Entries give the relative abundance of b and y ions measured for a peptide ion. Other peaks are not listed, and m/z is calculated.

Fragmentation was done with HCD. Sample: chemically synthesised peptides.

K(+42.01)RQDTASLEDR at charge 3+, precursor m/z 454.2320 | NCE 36
175.119 60 <y1+>, 228.140 4 <b3++>, 285.653 27 <b4++>, 290.146 46 <y2+>, 327.214 19 <b2+>, 336.177 5 <b5++>, 419.188 61 <y3+>, 455.272 19 <b3+>,
532.273 36 <y4+>, 570.299 78 <b4+>, 619.305 100 <y5+>, 671.347 34 <b5+>, 690.342 34 <y6+>, 742.384 17 <b6+>, 829.416 4 <b7+>

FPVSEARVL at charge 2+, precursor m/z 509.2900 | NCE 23
132.102 1 <y1+>, 245.128 22 <b2+>, 344.197 13 <b3+>, 387.229 4 <y7++>, 394.208 2 <b7++>, 431.229 3 <b4+>, 435.756 100 <y8++>, 443.743 7 <b8++>,
458.309 8 <y4+>, 560.271 3 <b5+>, 587.351 8 <y5+>, 674.383 49 <y6+>, 773.452 40 <y7+>, 870.504 8 <y8+>

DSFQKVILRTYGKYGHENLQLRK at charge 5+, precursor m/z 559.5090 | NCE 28
147.113 14 <y1+>, 203.066 29 <b2+>, 303.214 10 <y2+>, 329.224 10 <y5++>, 346.533 10 <y8+++>, 350.135 5 <b3+>, 386.245 10 <y6++>, 416.298 62 <y3+>,
419.895 62 <y10+++>, 450.767 14 <y7++>, 519.296 100 <y8++>, 544.357 43 <y4+>, 547.807 67 <y9++>, 567.310 10 <b14+++>, 586.318 5 <b15+++>, 629.339 57 <y10++>,
632.004 29 <b16+++>, 657.441 10 <y5+>, 659.366 29 <y16+++>, 675.018 19 <b17+++>, 676.372 10 <b11++>, 697.060 33 <y17+++>, 704.883 10 <b12++>, 705.357 19 <b6+>,
713.032 43 <b18+++>, 730.083 19 <y18+++>, 750.727 24 <b19+++>, 768.930 33 <b13++>, 771.484 10 <y6+>, 772.781 14 <y19+++>, 793.413 10 <b20+++>, 900.526 5 <y7+>

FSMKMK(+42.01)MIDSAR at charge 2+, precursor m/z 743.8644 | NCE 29
175.119 9 <y1+>, 235.108 11 <b2+>, 333.188 38 <y3+>, 366.148 3 <b3+>, 494.243 9 <b4+>, 497.246 3 <y8++>, 561.299 69 <y5+>, 625.284 16 <b5+>,
626.814 58 <y10++>, 670.330 35 <y11++>, 692.340 35 <y6+>, 795.389 14 <b6+>, 862.445 61 <y7+>, 926.430 5 <b7+>, 993.486 100 <y8+>, 1039.514 8 <b8+>,
1121.581 32 <y9+>, 1154.541 10 <b9+>, 1252.621 9 <y10+>

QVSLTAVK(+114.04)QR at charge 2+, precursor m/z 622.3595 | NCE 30
175.119 6 <y1+>, 228.134 21 <b2+>, 303.178 10 <y2+>, 315.166 7 <b3+>, 358.214 1 <y5++>, 408.738 5 <y6++>, 465.280 2 <y7++>, 508.796 2 <y8++>,
529.298 2 <b5+>, 545.315 28 <y3+>, 558.330 1 <y9++>, 644.384 30 <y4+>, 715.421 48 <y5+>, 816.469 70 <y6+>, 929.553 17 <y7+>, 1016.585 100 <y8+>,
1115.653 4 <y9+>

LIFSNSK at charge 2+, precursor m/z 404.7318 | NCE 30
147.113 20 <y1+>, 227.175 11 <b2+>, 234.145 15 <y2+>, 348.188 14 <y3+>, 374.244 7 <b3+>, 435.220 21 <y4+>, 582.288 100 <y5+>, 695.372 18 <y6+>

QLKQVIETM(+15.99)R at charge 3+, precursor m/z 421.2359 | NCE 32
175.119 32 <y1+>, 212.105 3 <y3++>, 242.150 5 <b2+>, 322.154 5 <y2+>, 333.168 2 <y5++>, 370.245 11 <b3+>, 423.202 40 <y3+>, 498.303 16 <b4+>,
510.779 3 <y8++>, 552.245 100 <y4+>, 597.372 21 <b5+>, 665.329 21 <y5+>, 764.397 5 <y6+>, 892.456 2 <y7+>

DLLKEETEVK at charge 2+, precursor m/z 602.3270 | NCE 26
147.113 53 <y1+>, 229.118 74 <b2+>, 246.181 100 <y2+>, 342.202 28 <b3+>, 375.224 6 <y3+>, 415.219 3 <b7++>, 431.729 35 <y7++>, 470.297 4 <b4+>,
476.271 17 <y4+>, 479.740 3 <b8++>, 488.271 99 <y8++>, 544.814 61 <y9++>, 599.340 12 <b5+>, 605.314 20 <y5+>, 728.383 13 <b6+>, 734.357 73 <y6+>,
829.430 11 <b7+>, 862.452 83 <y7+>, 958.473 51 <b8+>, 975.536 37 <y8+>, 1057.541 20 <b9+>

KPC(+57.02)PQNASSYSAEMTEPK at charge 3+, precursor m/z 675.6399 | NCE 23
226.155 8 <b2+>, 244.166 39 <y2+>, 363.174 14 <b6++>, 373.208 15 <y3+>, 386.186 8 <b3+>, 398.692 31 <b7++>, 403.192 6 <y7++>, 442.208 15 <b8++>,
446.708 13 <y8++>, 474.256 17 <y4+>, 485.724 12 <b9++>, 528.239 21 <y9++>, 567.256 15 <b10++>, 571.755 8 <y10++>, 605.296 28 <y5+>, 610.772 30 <b11++>,
646.290 13 <b12++>, 710.812 16 <b13++>, 725.340 17 <b6+>, 734.339 54 <y6+>, 776.332 4 <b14++>, 796.377 17 <b7+>, 805.376 61 <y7+>, 820.367 4 <y15++>,
826.856 11 <b15++>, 883.409 23 <b8+>, 891.377 12 <b16++>, 892.408 100 <y8+>, 970.441 27 <b9+>, 1055.471 30 <y9+>, 1133.504 9 <b10+>, 1142.503 30 <y10+>,
1229.535 19 <y11+>

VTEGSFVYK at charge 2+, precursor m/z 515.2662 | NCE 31
147.113 8 <y1+>, 201.123 43 <b2+>, 310.176 34 <y2+>, 409.245 12 <y3+>, 465.732 4 <y8++>, 556.313 6 <y4+>, 621.288 4 <b6+>, 643.345 6 <y5+>,
700.366 67 <y6+>, 829.409 100 <y7+>, 930.457 72 <y8+>

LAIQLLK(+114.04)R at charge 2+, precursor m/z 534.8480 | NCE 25
175.119 16 <y1+>, 185.128 35 <b2+>, 298.213 19 <b3+>, 386.245 9 <y5++>, 417.257 25 <y2+>, 426.271 23 <b4+>, 442.787 100 <y6++>, 478.306 20 <y7++>,
530.341 58 <y3+>, 539.355 20 <b5+>, 643.425 75 <y4+>, 652.439 7 <b6+>, 771.484 90 <y5+>, 884.568 33 <y6+>, 894.577 9 <b7+>, 955.605 12 <y7+>

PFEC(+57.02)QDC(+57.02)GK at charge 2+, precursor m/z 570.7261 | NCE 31
147.113 6 <y1+>, 204.134 11 <y2+>, 245.128 41 <b2+>, 364.165 38 <y3+>, 374.171 18 <b3+>, 384.144 1 <y6++>, 479.192 15 <y4+>, 522.200 8 <y8++>,
534.202 5 <b4+>, 607.250 11 <y5+>, 662.260 3 <b5+>, 767.281 47 <y6+>, 777.287 14 <b6+>, 896.324 100 <y7+>, 937.318 1 <b7+>, 994.339 1 <b8+>,
1043.392 78 <y8+>

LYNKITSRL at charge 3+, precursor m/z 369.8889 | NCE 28
132.102 1 <y1+>, 277.155 3 <b2+>, 288.203 1 <y2+>, 359.235 19 <y6++>, 375.235 14 <y3+>, 391.198 1 <b3+>, 416.256 25 <y7++>, 476.283 100 <y4+>,
488.782 3 <b8++>, 497.788 38 <y8++>, 519.293 8 <b4+>, 589.367 75 <y5+>, 717.462 26 <y6+>, 831.505 5 <y7+>